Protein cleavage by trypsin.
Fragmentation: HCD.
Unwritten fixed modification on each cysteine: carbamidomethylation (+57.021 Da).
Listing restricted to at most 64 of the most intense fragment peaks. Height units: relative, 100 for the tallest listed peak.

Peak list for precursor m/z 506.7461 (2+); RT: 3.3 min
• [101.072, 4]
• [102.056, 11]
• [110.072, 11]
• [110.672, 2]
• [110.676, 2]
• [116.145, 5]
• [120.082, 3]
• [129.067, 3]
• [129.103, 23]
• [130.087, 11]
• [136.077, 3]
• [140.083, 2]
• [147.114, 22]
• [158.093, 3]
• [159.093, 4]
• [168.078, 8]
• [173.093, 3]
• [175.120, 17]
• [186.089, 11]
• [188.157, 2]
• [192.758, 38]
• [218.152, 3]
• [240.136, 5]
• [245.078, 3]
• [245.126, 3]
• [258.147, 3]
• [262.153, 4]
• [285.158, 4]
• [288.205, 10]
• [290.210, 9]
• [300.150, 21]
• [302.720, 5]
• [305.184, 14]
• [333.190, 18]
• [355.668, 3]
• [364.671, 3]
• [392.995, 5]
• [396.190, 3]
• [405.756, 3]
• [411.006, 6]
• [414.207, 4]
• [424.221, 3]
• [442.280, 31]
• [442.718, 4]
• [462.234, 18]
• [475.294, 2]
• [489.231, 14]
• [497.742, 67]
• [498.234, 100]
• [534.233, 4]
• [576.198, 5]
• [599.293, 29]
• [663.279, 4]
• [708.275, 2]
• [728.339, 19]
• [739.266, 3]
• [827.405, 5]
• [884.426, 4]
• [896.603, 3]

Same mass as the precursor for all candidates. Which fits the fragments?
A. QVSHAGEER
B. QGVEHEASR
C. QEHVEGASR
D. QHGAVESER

Selected: B, QGVEHEASR.

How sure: 99%
Peak assignments: p-NH3 2+ at 498.234; p-H2O 2+ at 497.742; y5 at 599.293; y5 2+ at 300.150; y6 at 728.339; y3 at 333.190; y4 at 462.234; y1 at 175.120; imm E at 102.056; b2 at 186.089; imm H at 110.072; b2-H2O at 168.078; y7 at 827.405; b5-NH3 at 534.233; b3 at 285.158; y2 at 262.153; a1 at 101.072; b6-NH3 at 663.279; y8 2+ at 442.718; y8 at 884.426; b4-H2O at 396.190; a2 at 158.093; y2-NH3 at 245.126; y6-H2O 2+ at 355.668; y6 2+ at 364.671